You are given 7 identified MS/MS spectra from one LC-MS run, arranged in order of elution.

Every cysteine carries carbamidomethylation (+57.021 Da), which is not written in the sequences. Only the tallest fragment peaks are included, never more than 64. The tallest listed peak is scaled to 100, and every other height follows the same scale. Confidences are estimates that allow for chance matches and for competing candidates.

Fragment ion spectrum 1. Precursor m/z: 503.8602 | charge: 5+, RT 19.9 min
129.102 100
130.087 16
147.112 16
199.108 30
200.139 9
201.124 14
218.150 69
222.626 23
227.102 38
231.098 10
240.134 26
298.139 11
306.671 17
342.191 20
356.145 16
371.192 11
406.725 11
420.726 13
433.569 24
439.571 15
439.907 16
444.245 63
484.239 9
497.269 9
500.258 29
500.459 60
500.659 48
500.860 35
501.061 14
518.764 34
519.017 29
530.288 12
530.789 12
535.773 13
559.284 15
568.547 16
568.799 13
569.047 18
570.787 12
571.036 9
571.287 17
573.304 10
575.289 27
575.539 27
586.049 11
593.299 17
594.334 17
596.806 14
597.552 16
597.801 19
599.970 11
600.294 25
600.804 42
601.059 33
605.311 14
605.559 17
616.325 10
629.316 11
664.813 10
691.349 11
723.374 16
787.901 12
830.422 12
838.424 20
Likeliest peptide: PEEKKEVTEEEKTKEEKPEAK (0.99)
Fragment ions:
129.102 100 y1-H2O
130.087 16 y1-NH3
147.112 16 y1
199.108 30 a2
200.139 9 y2-H2O
201.124 14 y2-NH3
218.150 69 y2
222.626 23 y4++
227.102 38 b2
231.098 10 internal-TE
240.134 26 unassigned
298.139 11 internal-PEA
306.671 17 b5++
342.191 20 y6-H2O++
356.145 16 b3
371.192 11 b6++
406.725 11 unassigned
420.726 13 b7++
433.569 24 unassigned
439.571 15 y11+++
439.907 16 y11+++ isotope
444.245 63 y4
484.239 9 b4
497.269 9 unassigned
500.258 29 prec-H2O^5
500.459 60 prec-NH3^5
500.659 48 prec-NH3^5 isotope
500.860 35 prec-NH3^5 2nd isotope
501.061 14 prec-NH3^5 3rd isotope
518.764 34 unassigned
519.017 29 unassigned
530.288 12 y9++
530.789 12 y9++ isotope
535.773 13 b9++
559.284 15 y14+++
568.547 16 unassigned
568.799 13 unassigned
569.047 18 unassigned
570.787 12 unassigned
571.036 9 unassigned
571.287 17 unassigned
573.304 10 unassigned
575.289 27 unassigned
575.539 27 unassigned
586.049 11 unassigned
593.299 17 unassigned
594.334 17 y10++
596.806 14 unassigned
597.552 16 unassigned
597.801 19 unassigned
599.970 11 unassigned
600.294 25 b10++
600.804 42 unassigned
601.059 33 unassigned
605.311 14 unassigned
605.559 17 unassigned
616.325 10 unassigned
629.316 11 unassigned
664.813 10 b11++
691.349 11 b17+++
723.374 16 y12++
787.901 12 y13++
830.422 12 y7
838.424 20 y14++

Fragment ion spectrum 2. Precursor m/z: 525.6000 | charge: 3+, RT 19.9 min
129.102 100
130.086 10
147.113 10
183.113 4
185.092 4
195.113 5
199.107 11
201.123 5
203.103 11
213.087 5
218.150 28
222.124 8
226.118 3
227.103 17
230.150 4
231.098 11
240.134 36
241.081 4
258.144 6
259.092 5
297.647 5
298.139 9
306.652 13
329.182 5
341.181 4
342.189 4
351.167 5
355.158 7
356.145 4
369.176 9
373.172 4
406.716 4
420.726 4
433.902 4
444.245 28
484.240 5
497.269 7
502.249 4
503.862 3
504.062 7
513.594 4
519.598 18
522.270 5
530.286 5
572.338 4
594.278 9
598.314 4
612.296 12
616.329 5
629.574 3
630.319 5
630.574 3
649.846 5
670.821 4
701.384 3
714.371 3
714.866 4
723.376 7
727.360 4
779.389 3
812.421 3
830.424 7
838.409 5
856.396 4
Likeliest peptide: EEEKTKEEKPEAK (0.99)
Fragment ions:
129.102 100 y1-H2O
130.086 10 y1-NH3
147.113 10 y1
183.113 4 unassigned
185.092 4 unassigned
195.113 5 unassigned
199.107 11 unassigned
201.123 5 y2-NH3
203.103 11 unassigned
213.087 5 unassigned
218.150 28 y2
222.124 8 unassigned
226.118 3 unassigned
227.103 17 unassigned
230.150 4 unassigned
231.098 11 a2
240.134 36 unassigned
241.081 4 b2-H2O
258.144 6 unassigned
259.092 5 b2
297.647 5 unassigned
298.139 9 internal-PEA
306.652 13 unassigned
329.182 5 y3-H2O
341.181 4 unassigned
342.189 4 y6-H2O++
351.167 5 unassigned
355.158 7 unassigned
356.145 4 unassigned
369.176 9 unassigned
373.172 4 unassigned
406.716 4 unassigned
420.726 4 unassigned
433.902 4 unassigned
444.245 28 y4
484.240 5 internal-EEKP
497.269 7 unassigned
502.249 4 unassigned
503.862 3 unassigned
504.062 7 unassigned
513.594 4 unassigned
519.598 18 prec-H2O+++
522.270 5 unassigned
530.286 5 y9++
572.338 4 y5
594.278 9 unassigned
598.314 4 unassigned
612.296 12 unassigned
616.329 5 unassigned
629.574 3 unassigned
630.319 5 unassigned
630.574 3 unassigned
649.846 5 y11-H2O++
670.821 4 unassigned
701.384 3 y6
714.371 3 y12-H2O++
714.866 4 y12-NH3++
723.376 7 y12++
727.360 4 b6-H2O
779.389 3 unassigned
812.421 3 y7-H2O
830.424 7 y7
838.409 5 unassigned
856.396 4 b7-H2O

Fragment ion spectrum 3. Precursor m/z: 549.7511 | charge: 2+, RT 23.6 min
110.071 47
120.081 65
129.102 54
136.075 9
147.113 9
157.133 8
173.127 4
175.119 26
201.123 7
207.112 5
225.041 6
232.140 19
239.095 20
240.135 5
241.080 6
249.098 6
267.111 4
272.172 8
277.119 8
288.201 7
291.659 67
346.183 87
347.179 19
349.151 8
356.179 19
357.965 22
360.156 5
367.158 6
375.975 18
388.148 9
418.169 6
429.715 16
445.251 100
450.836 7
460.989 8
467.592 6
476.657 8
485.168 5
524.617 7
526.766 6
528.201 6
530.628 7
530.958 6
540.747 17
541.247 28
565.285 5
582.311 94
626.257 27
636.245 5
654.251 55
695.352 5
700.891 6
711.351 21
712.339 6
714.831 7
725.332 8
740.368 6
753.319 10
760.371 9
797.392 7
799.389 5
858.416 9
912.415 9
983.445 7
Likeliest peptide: [-17.0265]-QEFEHVNGR (0.99)
Fragment ions:
110.071 47 Imm-H
120.081 65 Imm-F
129.102 54 unassigned
136.075 9 unassigned
147.113 9 unassigned
157.133 8 unassigned
173.127 4 unassigned
175.119 26 y1
201.123 7 unassigned
207.112 5 unassigned
225.041 6 unassigned
232.140 19 y2
239.095 20 unassigned
240.135 5 unassigned
241.080 6 b2
249.098 6 unassigned
267.111 4 unassigned
272.172 8 unassigned
277.119 8 internal-EF
288.201 7 unassigned
291.659 67 y5++
346.183 87 y3
347.179 19 y6-H2O++
349.151 8 unassigned
356.179 19 y6++
357.965 22 unassigned
360.156 5 a3
367.158 6 unassigned
375.975 18 unassigned
388.148 9 b3
418.169 6 unassigned
429.715 16 y7++
445.251 100 y4
450.836 7 unassigned
460.989 8 unassigned
467.592 6 unassigned
476.657 8 unassigned
485.168 5 unassigned
524.617 7 unassigned
526.766 6 unassigned
528.201 6 unassigned
530.628 7 unassigned
530.958 6 unassigned
540.747 17 prec-H2O++
541.247 28 unassigned
565.285 5 y5-NH3
582.311 94 y5
626.257 27 a5
636.245 5 b5-H2O
654.251 55 b5
695.352 5 unassigned
700.891 6 unassigned
711.351 21 y6
712.339 6 unassigned
714.831 7 unassigned
725.332 8 unassigned
740.368 6 unassigned
753.319 10 b6
760.371 9 unassigned
797.392 7 unassigned
799.389 5 unassigned
858.416 9 y7
912.415 9 unassigned
983.445 7 unassigned

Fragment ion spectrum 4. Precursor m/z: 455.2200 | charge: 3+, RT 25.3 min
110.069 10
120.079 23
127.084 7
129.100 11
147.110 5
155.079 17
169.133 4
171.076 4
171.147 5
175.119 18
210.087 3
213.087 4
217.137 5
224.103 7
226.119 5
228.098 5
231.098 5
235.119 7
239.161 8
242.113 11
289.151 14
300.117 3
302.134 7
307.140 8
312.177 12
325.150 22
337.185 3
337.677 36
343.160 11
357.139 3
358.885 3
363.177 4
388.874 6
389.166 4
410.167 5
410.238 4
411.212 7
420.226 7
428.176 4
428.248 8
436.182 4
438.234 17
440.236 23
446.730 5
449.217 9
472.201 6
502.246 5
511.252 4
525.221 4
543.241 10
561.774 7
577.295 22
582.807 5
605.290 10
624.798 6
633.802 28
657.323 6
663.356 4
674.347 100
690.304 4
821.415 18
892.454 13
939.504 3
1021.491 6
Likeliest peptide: PGSTEAFPHQHR (0.99)
Fragment ions:
110.069 10 Imm-H
120.079 23 Imm-F
127.084 7 a2
129.100 11 unassigned
147.110 5 unassigned
155.079 17 b2
169.133 4 unassigned
171.076 4 unassigned
171.147 5 unassigned
175.119 18 y1
210.087 3 unassigned
213.087 4 internal-TE-H2O
217.137 5 unassigned
224.103 7 b3-H2O
226.119 5 unassigned
228.098 5 unassigned
231.098 5 internal-TE
235.119 7 internal-PH
239.161 8 unassigned
242.113 11 b3
289.151 14 y4++
300.117 3 unassigned
302.134 7 internal-TEA
307.140 8 unassigned
312.177 12 y2
325.150 22 b4-H2O
337.185 3 unassigned
337.677 36 y5++
343.160 11 b4
357.139 3 unassigned
358.885 3 unassigned
363.177 4 internal-PHQ
388.874 6 unassigned
389.166 4 internal-STEA
410.167 5 unassigned
410.238 4 unassigned
411.212 7 y6++
420.226 7 unassigned
428.176 4 unassigned
428.248 8 unassigned
436.182 4 unassigned
438.234 17 unassigned
440.236 23 y3
446.730 5 y7++
449.217 9 prec-H2O+++
472.201 6 b5
502.246 5 y8-H2O++
511.252 4 y8++
525.221 4 unassigned
543.241 10 b6
561.774 7 y9++
577.295 22 y4
582.807 5 unassigned
605.290 10 y10++
624.798 6 y11-H2O++
633.802 28 y11++
657.323 6 y5-NH3
663.356 4 unassigned
674.347 100 y5
690.304 4 b7
821.415 18 y6
892.454 13 y7
939.504 3 unassigned
1021.491 6 y8

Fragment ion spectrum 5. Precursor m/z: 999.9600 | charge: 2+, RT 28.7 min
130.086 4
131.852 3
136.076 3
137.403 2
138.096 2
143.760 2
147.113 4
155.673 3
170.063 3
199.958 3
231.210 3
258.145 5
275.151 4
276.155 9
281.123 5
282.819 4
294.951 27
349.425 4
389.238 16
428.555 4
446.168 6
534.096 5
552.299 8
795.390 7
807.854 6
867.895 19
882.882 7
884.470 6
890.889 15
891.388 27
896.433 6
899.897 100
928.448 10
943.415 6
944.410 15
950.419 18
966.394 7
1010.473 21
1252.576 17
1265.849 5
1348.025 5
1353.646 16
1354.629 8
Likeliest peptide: ISPSNM[+15.9949]TNQNTNEYLEK (0.99)
Fragment ions:
130.086 4 y1-NH3
131.852 3 unassigned
136.076 3 Imm-Y
137.403 2 unassigned
138.096 2 unassigned
143.760 2 unassigned
147.113 4 y1
155.673 3 unassigned
170.063 3 unassigned
199.958 3 unassigned
231.210 3 unassigned
258.145 5 y2-H2O
275.151 4 unassigned
276.155 9 y2
281.123 5 unassigned
282.819 4 unassigned
294.951 27 unassigned
349.425 4 unassigned
389.238 16 y3
428.555 4 unassigned
446.168 6 internal-PSNM[+15.9949]
534.096 5 unassigned
552.299 8 y4
795.390 7 y6
807.854 6 y13++
867.895 19 y15-CH4SO++
882.882 7 unassigned
884.470 6 unassigned
890.889 15 y15-H2O++
891.388 27 y15-NH3++
896.433 6 y7
899.897 100 y15++
928.448 10 unassigned
943.415 6 y16++
944.410 15 unassigned
950.419 18 unassigned
966.394 7 unassigned
1010.473 21 y8
1252.576 17 y10
1265.849 5 unassigned
1348.025 5 unassigned
1353.646 16 unassigned
1354.629 8 unassigned

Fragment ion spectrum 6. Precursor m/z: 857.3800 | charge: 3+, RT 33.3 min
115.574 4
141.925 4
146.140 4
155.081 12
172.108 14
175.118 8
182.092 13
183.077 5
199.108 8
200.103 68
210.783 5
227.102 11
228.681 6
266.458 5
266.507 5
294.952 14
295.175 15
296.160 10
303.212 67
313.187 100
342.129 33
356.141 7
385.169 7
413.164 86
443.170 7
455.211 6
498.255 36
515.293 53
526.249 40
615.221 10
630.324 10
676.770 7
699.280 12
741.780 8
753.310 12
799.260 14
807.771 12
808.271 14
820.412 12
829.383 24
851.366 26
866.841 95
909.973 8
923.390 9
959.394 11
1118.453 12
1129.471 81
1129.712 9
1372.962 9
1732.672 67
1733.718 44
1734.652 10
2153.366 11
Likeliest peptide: QAIPEDAIPEESGDEDEDDPDKR (0.90)
Fragment ions:
115.574 4 unassigned
141.925 4 unassigned
146.140 4 unassigned
155.081 12 unassigned
172.108 14 a2
175.118 8 y1
182.092 13 b2-H2O
183.077 5 b2-NH3
199.108 8 internal-PE-CO
200.103 68 b2
210.783 5 unassigned
227.102 11 internal-PE
228.681 6 unassigned
266.458 5 unassigned
266.507 5 unassigned
294.952 14 unassigned
295.175 15 b3-H2O
296.160 10 b3-NH3
303.212 67 y2
313.187 100 b3
342.129 33 internal-PED
356.141 7 unassigned
385.169 7 unassigned
413.164 86 internal-PEDA
443.170 7 unassigned
455.211 6 internal-IPED
498.255 36 unassigned
515.293 53 y4
526.249 40 internal-PEDAI
615.221 10 internal-PEESGD
630.324 10 y5
676.770 7 unassigned
699.280 12 unassigned
741.780 8 unassigned
753.310 12 y20+++
799.260 14 unassigned
807.771 12 unassigned
808.271 14 unassigned
820.412 12 b8-H2O
829.383 24 unassigned
851.366 26 prec-H2O+++
866.841 95 y15++
909.973 8 unassigned
923.390 9 y16++
959.394 11 unassigned
1118.453 12 y9
1129.471 81 y20++
1129.712 9 unassigned
1372.962 9 unassigned
1732.672 67 y15
1733.718 44 unassigned
1734.652 10 unassigned
2153.366 11 unassigned

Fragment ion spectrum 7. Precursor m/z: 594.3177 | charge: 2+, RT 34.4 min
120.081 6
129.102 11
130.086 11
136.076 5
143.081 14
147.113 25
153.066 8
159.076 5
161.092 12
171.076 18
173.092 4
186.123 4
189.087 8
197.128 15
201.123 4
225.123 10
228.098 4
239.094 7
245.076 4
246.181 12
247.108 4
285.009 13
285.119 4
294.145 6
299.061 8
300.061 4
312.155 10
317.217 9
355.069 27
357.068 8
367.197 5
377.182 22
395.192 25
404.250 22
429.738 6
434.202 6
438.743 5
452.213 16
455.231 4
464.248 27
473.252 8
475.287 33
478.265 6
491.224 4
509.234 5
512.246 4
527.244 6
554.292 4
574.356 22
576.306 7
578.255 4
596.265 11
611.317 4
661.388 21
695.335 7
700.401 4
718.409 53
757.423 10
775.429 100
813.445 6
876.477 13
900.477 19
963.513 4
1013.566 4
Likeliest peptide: [-17.0265]-QLSTGGSVASAVK (0.99)
Fragment ions:
120.081 6 unassigned
129.102 11 y1-H2O
130.086 11 y1-NH3
136.076 5 unassigned
143.081 14 unassigned
147.113 25 y1
153.066 8 unassigned
159.076 5 internal-TG
161.092 12 internal-ST-CO
171.076 18 internal-ST-H2O
173.092 4 unassigned
186.123 4 unassigned
189.087 8 internal-ST
197.128 15 a2
201.123 4 internal-LS
225.123 10 b2
228.098 4 unassigned
239.094 7 unassigned
245.076 4 unassigned
246.181 12 y2
247.108 4 unassigned
285.009 13 unassigned
285.119 4 unassigned
294.145 6 b3-H2O
299.061 8 unassigned
300.061 4 unassigned
312.155 10 b3
317.217 9 y3
355.069 27 unassigned
357.068 8 unassigned
367.197 5 unassigned
377.182 22 unassigned
395.192 25 b4-H2O
404.250 22 y4
429.738 6 y10-H2O++
434.202 6 unassigned
438.743 5 y10++
452.213 16 b5-H2O
455.231 4 unassigned
464.248 27 unassigned
473.252 8 y11-H2O++
475.287 33 y5
478.265 6 unassigned
491.224 4 unassigned
509.234 5 b6-H2O
512.246 4 unassigned
527.244 6 b6
554.292 4 unassigned
574.356 22 y6
576.306 7 unassigned
578.255 4 unassigned
596.265 11 b7-H2O
611.317 4 unassigned
661.388 21 y7
695.335 7 b8-H2O
700.401 4 y8-H2O
718.409 53 y8
757.423 10 y9-H2O
775.429 100 y9
813.445 6 unassigned
876.477 13 y10
900.477 19 unassigned
963.513 4 y11
1013.566 4 unassigned

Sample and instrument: Sample organism: Homo sapiens. Acquired with HCD fragmentation.